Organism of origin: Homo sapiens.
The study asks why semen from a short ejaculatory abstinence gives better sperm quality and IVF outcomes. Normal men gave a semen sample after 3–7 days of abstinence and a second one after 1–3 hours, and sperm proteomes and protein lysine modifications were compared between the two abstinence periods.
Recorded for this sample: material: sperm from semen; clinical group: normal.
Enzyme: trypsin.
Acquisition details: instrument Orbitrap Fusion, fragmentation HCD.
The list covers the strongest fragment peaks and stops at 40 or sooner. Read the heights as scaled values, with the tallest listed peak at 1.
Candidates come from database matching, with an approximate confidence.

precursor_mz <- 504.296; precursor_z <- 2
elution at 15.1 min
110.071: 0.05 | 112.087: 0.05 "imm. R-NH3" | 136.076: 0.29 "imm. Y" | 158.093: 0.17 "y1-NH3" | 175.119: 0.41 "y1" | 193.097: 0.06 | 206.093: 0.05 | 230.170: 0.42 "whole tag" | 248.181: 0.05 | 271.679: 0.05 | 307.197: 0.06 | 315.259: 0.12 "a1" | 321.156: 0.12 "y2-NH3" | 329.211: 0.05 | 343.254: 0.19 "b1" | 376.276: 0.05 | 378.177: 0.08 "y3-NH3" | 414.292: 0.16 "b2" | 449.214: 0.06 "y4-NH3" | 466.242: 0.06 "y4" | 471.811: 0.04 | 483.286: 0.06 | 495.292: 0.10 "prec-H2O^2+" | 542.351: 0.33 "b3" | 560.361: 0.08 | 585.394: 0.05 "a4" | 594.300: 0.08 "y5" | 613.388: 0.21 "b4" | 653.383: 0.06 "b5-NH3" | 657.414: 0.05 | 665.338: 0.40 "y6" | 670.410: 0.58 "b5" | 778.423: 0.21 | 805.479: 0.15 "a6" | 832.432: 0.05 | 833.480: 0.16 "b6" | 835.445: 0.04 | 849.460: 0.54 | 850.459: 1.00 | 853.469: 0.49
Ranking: {"(tmt)-LAQAGYR": "confident"}
Mods: a TMT 6/10/11-plex tag on the N-terminus
Theoretical neutral mass: 1006.5763 Da
Explained intensity: 59%
Cleavages seen: 6 of 6
Observed mass: 1006.577 Da